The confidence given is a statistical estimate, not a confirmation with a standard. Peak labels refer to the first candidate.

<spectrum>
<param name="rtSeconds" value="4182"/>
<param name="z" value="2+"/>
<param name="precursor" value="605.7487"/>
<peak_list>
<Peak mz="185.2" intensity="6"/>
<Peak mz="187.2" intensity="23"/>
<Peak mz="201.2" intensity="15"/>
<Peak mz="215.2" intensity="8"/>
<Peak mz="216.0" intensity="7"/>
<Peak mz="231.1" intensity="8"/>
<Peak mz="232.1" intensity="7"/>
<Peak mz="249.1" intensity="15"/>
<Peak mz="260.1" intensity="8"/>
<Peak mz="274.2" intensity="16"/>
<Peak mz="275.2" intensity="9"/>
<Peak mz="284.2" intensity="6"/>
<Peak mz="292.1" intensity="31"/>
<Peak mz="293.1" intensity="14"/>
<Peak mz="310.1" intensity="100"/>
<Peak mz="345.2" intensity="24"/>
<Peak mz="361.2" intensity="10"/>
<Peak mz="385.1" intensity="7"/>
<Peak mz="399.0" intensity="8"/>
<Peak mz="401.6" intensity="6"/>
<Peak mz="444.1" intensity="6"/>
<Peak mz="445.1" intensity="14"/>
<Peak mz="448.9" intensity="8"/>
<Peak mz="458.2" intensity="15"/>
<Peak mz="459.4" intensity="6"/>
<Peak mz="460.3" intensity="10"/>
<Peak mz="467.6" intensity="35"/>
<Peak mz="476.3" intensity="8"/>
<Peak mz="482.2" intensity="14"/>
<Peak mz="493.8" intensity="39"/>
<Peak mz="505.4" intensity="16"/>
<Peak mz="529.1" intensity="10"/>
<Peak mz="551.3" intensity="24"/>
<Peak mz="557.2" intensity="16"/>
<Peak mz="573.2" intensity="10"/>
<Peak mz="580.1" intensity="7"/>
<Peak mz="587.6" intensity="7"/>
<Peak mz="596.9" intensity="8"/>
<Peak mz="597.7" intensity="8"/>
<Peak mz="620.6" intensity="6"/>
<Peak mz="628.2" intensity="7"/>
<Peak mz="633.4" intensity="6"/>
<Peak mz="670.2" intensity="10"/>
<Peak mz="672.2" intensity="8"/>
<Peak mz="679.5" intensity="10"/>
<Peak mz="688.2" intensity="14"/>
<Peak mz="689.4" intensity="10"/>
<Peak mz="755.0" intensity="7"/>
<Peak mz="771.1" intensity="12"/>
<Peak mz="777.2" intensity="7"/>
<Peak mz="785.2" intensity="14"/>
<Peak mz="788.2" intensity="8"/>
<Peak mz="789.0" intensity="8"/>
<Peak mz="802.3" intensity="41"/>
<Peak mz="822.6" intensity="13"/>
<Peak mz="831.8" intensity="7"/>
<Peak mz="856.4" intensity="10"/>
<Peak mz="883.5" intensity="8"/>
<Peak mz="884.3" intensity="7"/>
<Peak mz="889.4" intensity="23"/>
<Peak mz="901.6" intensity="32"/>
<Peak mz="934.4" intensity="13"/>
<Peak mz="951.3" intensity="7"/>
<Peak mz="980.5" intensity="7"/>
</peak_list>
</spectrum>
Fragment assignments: 310.1: y2 +C[+57.0215]M; 274.2: b2 +IC[+57.0215]; 345.2: b3 +A; 458.2: b4 +L; 573.2: b5 +D; 688.2: b6 +D; 802.3: b7 +N; 901.6: b8 +V; 292.1: y2-H2O; 883.5: b8-H2O; 596.9: p-H2O++; 459.4: b4 13C
Match: IC[+57.0215]ALDDNVC[+57.0215]M
Match confidence: 99%
Alternatives: none
Mods: carbamidomethylation on C2 and carbamidomethylation on C9
Formula: C47H79N13O18S3
Calculated mass: 1209.4828 Da
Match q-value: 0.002
Organism: Mus musculus
Precursor neutral mass: 1209.483 Da
Specificity: one end was not made by the enzyme
Stretches of unproven order: I1-C2, C9-M10

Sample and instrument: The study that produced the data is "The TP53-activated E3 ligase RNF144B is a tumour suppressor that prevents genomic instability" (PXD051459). Sample source (organism): Mus musculus. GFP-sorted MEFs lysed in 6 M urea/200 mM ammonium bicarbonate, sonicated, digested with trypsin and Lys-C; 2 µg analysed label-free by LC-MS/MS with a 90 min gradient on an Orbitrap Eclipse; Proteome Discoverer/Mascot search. Conditions of this sample: material: oncogene-expressing (E1A, HRas G12V) mouse embryonic fibroblasts; genotype: Rnf144b knockdown (shRNA); medium: DMEM with 10% FBS. Digestion was done with trypsin. Spectra from Orbitrap Eclipse, fragmentation method HCD. Fragment tolerance: 0.5 m/z.